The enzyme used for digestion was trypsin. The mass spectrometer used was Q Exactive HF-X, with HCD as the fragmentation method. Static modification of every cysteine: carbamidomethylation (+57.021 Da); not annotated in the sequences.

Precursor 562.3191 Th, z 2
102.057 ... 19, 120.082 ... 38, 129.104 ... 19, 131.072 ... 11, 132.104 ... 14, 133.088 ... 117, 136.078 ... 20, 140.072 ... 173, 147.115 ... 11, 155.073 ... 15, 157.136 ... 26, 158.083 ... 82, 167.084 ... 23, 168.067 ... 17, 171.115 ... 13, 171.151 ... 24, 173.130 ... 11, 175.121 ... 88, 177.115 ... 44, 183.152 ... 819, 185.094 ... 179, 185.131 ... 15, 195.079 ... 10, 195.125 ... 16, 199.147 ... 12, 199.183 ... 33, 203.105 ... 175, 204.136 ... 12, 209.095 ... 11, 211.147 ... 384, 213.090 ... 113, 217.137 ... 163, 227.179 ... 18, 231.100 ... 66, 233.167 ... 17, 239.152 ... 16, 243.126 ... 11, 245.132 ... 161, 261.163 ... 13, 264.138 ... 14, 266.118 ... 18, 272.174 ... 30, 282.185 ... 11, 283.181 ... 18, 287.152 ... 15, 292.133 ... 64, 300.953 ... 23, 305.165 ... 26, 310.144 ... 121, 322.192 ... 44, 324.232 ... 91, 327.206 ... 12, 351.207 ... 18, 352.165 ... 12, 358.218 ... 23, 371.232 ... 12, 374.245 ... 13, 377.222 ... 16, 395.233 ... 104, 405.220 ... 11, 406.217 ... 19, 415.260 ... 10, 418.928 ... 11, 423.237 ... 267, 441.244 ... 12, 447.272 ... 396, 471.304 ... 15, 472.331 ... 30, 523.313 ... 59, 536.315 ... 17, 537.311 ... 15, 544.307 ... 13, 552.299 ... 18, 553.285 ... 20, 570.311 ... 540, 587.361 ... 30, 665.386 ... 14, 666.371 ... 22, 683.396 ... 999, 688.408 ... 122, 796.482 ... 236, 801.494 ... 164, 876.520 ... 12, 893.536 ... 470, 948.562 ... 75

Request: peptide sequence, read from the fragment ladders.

The precursor's neutral mass is 1122.624 Da, given m/z 562.3191 and charge 2+.

y-ion series, C-terminus onward, starting at 19.018 (water plus a proton):
y1 175.121: +156.103 = R
y2 322.192: +147.071 = F
y3 423.237: +101.045 = T
y4 570.311: +147.074 = F
y5 683.396: +113.085 = L/I
y6 796.482: +113.086 = L/I
y7 893.536: +97.054 = P
From the end of the y ladder to the whole peptide (MH+): 230.09 = a gap consistent with E + T, or M + V

b series (read from the N-terminus; start 1.007, a proton):
b2 231.100: +230.093 = a gap consistent with E + T, or M + V
b4 441.244: +210.144 = a gap consistent with L/I + P

Result: <gap 230.093>PLLFTFR, incomplete where a mass is shown. Mass does not tell L from I, so L stands for either.

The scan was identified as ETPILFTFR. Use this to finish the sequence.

Gap 230.093 -> ET (230.090)
Peptide mass: 1122.607 Da (calculated).

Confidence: firm
Fragment assignments: 175.12 (y(1)) | 322.19 (y(2)) | 423.24 (y(3)) | 570.31 (y(4)) | 683.40 (y(5)) | 796.48 (y(6)) | 893.54 (y(7)) | 447.27 (y(7)^2) | 231.10 (b(2)) | 441.24 (b(4)) | 305.17 (y(2)-NH3) | 406.22 (y(3)-NH3) | 552.30 (y(4)-H2O) | 553.29 (y(4)-NH3) | 665.39 (y(5)-H2O) | 666.37 (y(5)-NH3) | 213.09 (b(2)-H2O) | 310.14 (b(3)-H2O) | 536.32 (b(5)-H2O) | 102.06 (a(1)) | 203.11 (a(2)) | 183.15 (internal PI-CO) | 199.18 (internal IL-CO) | 211.15 (internal PI) | 227.18 (internal IL) | 233.17 (internal LF-CO) | 261.16 (internal LF) | 324.23 (internal PIL) | 471.30 (internal PILF) | 120.08 (Imm-F)